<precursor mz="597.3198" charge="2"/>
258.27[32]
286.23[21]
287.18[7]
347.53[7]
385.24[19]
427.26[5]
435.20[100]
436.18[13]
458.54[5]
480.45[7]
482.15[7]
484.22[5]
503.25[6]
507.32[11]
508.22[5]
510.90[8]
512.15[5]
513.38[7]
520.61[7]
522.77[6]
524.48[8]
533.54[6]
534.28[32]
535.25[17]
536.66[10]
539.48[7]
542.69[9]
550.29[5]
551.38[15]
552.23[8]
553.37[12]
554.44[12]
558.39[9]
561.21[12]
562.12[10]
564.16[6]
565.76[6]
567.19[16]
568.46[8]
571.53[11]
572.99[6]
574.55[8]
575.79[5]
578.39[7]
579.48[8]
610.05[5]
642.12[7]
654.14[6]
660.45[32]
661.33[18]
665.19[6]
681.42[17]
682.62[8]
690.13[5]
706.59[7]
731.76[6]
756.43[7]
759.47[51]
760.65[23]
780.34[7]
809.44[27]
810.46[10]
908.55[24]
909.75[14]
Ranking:
* [+57.0215]-DIVQFVPYR (moderate, 70%)
Measured neutral mass: 1192.625 Da
Ion assignments: 435.20: y3 +PYR | 534.28: y4 +V | 681.42: y5 +F | 809.44: y6 +Q | 908.55: y7 +V | 286.23: b2 +[+57.0215]-DI | 385.24: b3 +V | 513.38: b4 +Q | 660.45: b5 +F | 759.47: b6 +V | 258.27: a2 | 436.18: y3+i | 661.33: b5+i | 760.65: b6+i | 810.46: y6+i | 909.75: y7+i

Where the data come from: Sample from Homo sapiens. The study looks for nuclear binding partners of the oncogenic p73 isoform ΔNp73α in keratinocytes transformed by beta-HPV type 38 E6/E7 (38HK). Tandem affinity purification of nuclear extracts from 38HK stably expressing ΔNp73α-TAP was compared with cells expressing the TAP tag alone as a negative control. The sample: strain: 38HK (HPV38 E6/E7-transformed keratinocytes); material: nuclear protein extract; extract: tandem affinity purification (IgG then calmodulin). The sample was digested using trypsin. The fragmentation method was CID, and the measurements were made on LTQ Orbitrap Elite. MS2 resolution: low (0.5 m/z tolerance).